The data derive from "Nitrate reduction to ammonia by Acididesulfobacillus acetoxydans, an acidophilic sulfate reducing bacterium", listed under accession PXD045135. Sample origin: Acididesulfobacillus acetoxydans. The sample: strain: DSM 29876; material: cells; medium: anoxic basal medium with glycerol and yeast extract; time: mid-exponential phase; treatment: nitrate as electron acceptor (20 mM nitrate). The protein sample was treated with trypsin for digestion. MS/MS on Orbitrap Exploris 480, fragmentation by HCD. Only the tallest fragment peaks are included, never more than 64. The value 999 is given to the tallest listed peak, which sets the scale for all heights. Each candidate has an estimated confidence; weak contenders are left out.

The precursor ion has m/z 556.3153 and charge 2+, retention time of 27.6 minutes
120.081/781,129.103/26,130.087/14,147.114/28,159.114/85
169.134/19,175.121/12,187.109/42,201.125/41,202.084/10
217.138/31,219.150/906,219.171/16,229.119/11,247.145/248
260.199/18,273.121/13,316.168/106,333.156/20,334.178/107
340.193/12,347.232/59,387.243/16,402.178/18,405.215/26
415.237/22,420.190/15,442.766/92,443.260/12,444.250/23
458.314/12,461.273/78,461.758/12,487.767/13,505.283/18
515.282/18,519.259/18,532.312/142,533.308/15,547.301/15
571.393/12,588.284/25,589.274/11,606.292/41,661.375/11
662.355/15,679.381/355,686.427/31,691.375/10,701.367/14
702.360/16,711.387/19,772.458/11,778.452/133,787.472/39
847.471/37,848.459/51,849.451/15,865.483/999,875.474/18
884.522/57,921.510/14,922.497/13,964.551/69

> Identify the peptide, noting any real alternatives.
FVSVFANSLK
ID confidence: secure, 99%
Not ruled out: none found

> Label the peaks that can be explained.
immonium F = 120.081; y1-H2O = 129.103; y1-NH3 = 130.087; y1 = 147.114; int VS-CO = 159.114; int VS = 187.109; int SL = 201.125; int NS = 202.084; a2 = 219.150; b2 = 247.145; y2 = 260.199; int ANS = 273.121; b3-H2O = 316.168; int FAN = 333.156; b3 = 334.178; y6^2+ = 340.193; y3 = 347.232; int SVFA = 405.215; b4-H2O = 415.237; int FANS = 420.190; y4-H2O = 443.260; y4-NH3 = 444.250; y4 = 461.273; y5-NH3 = 515.282; y5 = 532.312; y6-H2O = 661.375; y6-NH3 = 662.355; y6 = 679.381; y7 = 778.452; y8-H2O = 847.471; y8-NH3 = 848.459; y8 = 865.483; y9 = 964.551
Another precursor seems to contribute: EVPTDLLAVR (2+), giving y1 = 175.121; b2 = 229.119; y4 = 458.314; y5 = 571.393; y6 = 686.427; y7 = 787.472; y8 = 884.522